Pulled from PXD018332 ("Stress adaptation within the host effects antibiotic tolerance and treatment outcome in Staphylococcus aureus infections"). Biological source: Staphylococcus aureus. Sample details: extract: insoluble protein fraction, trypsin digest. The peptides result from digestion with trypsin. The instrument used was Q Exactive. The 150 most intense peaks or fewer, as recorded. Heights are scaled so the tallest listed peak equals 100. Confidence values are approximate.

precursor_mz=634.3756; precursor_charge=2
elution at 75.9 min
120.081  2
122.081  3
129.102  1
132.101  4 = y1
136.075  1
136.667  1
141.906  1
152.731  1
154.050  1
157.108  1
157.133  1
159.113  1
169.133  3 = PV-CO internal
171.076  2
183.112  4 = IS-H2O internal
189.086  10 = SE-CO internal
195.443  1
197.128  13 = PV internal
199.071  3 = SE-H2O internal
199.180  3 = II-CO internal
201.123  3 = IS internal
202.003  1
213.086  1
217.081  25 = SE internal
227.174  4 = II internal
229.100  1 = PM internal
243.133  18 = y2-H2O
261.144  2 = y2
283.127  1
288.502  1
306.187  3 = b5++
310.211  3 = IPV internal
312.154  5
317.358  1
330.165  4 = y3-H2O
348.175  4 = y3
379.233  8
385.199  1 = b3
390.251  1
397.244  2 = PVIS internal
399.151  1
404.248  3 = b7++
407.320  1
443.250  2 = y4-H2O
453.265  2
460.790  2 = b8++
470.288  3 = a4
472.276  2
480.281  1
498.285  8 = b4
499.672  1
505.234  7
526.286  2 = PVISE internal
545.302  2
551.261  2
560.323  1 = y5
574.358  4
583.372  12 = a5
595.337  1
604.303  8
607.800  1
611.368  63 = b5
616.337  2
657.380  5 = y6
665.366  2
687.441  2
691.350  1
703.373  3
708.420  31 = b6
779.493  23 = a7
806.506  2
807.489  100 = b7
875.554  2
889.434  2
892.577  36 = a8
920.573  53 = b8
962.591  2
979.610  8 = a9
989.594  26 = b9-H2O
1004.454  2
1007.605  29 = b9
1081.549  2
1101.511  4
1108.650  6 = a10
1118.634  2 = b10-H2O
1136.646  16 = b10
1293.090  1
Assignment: RPMIIPVISEI
Estimated confidence: 99%
Mods: none | Precursor mass error: -0.3 ppm | Intensity explained: 85% | Bond coverage: 8 of 10 | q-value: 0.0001 | Protein's organism: Staphylococcus aureus | Measured neutral mass: 1266.737 Da | Order not fixed by the main ion series: R1-M3